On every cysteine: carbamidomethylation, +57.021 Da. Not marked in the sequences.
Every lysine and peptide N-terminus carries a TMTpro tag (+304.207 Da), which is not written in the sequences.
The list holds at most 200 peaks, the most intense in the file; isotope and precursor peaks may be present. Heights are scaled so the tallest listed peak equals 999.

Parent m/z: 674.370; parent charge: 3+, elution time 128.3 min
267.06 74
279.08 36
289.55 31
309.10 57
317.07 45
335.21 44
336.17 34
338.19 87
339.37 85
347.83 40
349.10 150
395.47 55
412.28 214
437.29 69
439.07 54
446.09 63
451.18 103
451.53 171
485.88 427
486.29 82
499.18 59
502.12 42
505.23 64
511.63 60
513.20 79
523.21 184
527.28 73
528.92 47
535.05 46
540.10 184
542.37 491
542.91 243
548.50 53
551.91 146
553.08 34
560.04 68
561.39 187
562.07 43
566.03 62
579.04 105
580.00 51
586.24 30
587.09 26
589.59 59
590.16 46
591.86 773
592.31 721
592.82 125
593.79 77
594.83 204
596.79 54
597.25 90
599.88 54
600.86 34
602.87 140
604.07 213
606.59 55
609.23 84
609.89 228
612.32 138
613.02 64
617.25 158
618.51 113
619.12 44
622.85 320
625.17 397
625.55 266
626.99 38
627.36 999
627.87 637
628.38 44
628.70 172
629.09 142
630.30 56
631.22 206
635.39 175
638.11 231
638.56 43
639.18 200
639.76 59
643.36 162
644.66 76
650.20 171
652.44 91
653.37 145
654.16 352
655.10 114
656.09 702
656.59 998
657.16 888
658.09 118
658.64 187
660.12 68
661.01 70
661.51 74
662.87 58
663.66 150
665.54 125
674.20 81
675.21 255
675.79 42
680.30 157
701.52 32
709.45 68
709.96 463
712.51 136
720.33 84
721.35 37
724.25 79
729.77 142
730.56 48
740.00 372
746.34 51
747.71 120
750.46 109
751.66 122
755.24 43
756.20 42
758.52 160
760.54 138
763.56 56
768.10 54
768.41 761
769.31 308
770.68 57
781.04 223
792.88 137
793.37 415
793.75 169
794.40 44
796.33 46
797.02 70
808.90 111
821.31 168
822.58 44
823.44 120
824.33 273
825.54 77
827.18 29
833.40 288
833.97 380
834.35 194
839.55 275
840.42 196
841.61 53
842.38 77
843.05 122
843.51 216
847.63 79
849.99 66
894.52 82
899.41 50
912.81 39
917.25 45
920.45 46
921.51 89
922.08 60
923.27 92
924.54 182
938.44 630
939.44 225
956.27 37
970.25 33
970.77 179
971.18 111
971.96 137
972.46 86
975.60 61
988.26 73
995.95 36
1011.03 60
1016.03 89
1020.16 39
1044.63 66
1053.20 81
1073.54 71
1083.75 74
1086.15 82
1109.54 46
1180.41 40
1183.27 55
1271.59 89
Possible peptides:
- YIELFIVADDTVYR [very strong, 99%]
Formula: C89[13C]7H146N18[15N]2O27; Monoisotopic mass: 2020.0842 Da; Bond coverage: 8 of 13; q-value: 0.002; Protein: ADAM metallopeptidase domain 7 (ADAM7, A0A5K1VF20); Protein's organism: Macaca mulatta
Labelled peaks: [(627.36, "b8++"), (656.59, "y11++"), (591.86, "b7++"), (768.41, "y6+"), (938.44, "y8+"), (793.37, "b11++"), (769.31, "y6+ M+1"), (839.55, "y7+"), (939.44, "y8+ M+1"), (653.37, "y5+"), (823.44, "b4+"), (338.19, "y2+"), (1083.75, "b6+"), (437.29, "y3+")]

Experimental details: Species sampled: Macaca mulatta. Sample conditions: run type: fraction series; material: seminal fluid; mixed conditions: pre-THC, moderate THC, heavy THC and post-discontinuation samples plus pooled reference. The protein sample was treated with trypsin for digestion. What were the spectra measured on? Orbitrap Fusion. MS2 resolution: low (0.5 m/z tolerance).